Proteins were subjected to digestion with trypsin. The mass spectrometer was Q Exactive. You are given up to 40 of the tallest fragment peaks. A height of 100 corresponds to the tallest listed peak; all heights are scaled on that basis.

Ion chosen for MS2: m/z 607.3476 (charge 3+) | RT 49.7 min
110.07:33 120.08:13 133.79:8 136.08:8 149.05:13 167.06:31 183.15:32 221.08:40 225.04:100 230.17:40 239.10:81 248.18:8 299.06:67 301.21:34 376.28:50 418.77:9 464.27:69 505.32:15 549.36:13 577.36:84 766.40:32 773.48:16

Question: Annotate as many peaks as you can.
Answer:
136.08: Imm-Y
230.17: cleaved tag
301.21: b1
376.28: y1
464.27: b2
505.32: y2
549.36: a3
577.36: b3
766.40: y4
773.48: b5

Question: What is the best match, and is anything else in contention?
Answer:
#1 (+229.16)-AYIPVAPIC(+57.02)TEK(+229.16) 99%

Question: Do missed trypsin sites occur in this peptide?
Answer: Missed sites: 0.

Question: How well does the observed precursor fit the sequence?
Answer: The expected m/z is 607.3513, making the error -6.0 ppm.